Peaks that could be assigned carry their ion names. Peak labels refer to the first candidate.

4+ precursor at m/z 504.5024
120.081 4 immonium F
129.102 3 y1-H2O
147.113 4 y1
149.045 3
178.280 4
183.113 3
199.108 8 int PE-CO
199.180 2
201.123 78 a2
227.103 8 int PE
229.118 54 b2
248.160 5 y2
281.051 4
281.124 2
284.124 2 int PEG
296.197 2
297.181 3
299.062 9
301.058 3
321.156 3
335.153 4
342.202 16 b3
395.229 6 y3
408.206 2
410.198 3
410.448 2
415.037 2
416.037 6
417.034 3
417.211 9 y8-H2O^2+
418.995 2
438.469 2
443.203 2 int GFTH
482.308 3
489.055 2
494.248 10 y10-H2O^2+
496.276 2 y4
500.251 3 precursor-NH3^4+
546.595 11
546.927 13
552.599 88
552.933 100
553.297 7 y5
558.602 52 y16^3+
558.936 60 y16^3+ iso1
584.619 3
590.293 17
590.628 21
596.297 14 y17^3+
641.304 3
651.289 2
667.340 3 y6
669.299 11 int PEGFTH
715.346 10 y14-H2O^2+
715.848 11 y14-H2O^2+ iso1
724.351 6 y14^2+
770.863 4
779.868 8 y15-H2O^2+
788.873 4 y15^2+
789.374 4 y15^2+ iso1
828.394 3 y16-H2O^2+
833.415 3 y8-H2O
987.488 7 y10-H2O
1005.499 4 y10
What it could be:
* DLLPEGFTHPGSPNGTFTK	0.99
Monoisotopic mass: 2013.9796 Da | Precursor mass error: +0.4 ppm | Share of listed intensity explained: 56% | From protein: Isoleucine--tRNA ligase (ileS, Q45477) | Protein's organism: Bacillus subtilis | Precursor neutral mass: 2013.980 Da | Order taken from the database: D1-L2, G6-H9, P10-P13

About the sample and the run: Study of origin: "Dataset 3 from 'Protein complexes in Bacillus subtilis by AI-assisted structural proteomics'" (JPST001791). organism=Bacillus subtilis subsp. subtilis str. 168. In-cell crosslinking mass spectrometry with the cleavable crosslinker DSSO was used to map protein-protein interactions in Bacillus subtilis. For this dataset the soluble proteome of crosslinked cells was separated by protein size exclusion chromatography into pools, each digested, with crosslinked peptides enriched and fractionated by cation exchange and peptide size exclusion chromatography before LC-MS; results were used to validate AlphaFold-Multimer models. Sample conditions: strain: 168; material: cells, soluble proteome; treatment: in-cell crosslinking with DSSO; extract: crosslinked peptides enriched by cation exchange and size exclusion chromatography. For digestion, trypsin was used. Acquired on Orbitrap Fusion Lumos.